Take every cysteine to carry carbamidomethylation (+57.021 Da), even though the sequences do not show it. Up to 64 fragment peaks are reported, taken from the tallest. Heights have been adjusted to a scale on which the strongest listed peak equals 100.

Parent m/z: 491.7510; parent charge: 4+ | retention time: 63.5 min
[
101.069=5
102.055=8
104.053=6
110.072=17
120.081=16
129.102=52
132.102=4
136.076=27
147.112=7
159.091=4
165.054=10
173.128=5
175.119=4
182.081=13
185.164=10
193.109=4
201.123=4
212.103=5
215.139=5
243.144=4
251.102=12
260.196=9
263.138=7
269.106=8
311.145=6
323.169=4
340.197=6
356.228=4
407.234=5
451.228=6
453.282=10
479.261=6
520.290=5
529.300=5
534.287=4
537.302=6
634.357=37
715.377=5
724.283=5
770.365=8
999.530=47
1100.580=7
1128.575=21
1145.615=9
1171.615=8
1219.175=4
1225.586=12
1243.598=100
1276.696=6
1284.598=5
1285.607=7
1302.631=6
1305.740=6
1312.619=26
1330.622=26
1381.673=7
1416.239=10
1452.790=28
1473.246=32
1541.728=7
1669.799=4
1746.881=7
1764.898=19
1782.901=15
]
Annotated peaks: b10 1243.598 | b8 999.530 | y5 634.357 | immonium Y 136.076 | b11-H2O 1312.619 | b11 1330.622 | b9 1128.575 | b15-H2O 1764.898 | b15 1782.901 | y1 182.081 | b10-H2O 1225.586 | int. PNKL 453.282 | immonium E 102.055 | a9 1100.580 | b13 1541.728 | b3-NH3 340.197 | a11 1302.631 | y4 537.302 | int. PN 212.103 | a2 173.128 | int. NK 243.144 | b2 201.123 | int. NKL 356.228
First choice: LSRKRNEDEDSPNKLY (0.99)
Modifications: none
Elemental formula: C82H134N26O30
Calculated monoisotopic mass: 1962.9759 Da
Precursor mass error: -0.5 ppm
Bond coverage: 8 of 15
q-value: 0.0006
Protein: Large ribosomal subunit protein eL31 (Rpl31, P62900)
Protein's organism: Mus musculus
Measured neutral mass: 1962.975 Da
Order not fixed by the main ion series: L1-S2, R3-D8, K14-L15

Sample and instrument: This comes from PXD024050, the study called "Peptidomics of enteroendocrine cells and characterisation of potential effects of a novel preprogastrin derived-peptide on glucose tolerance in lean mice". Taxon: Mus musculus. These peptides were analyzed without prior protease digestion. The experiment used Q Exactive as its mass spectrometer.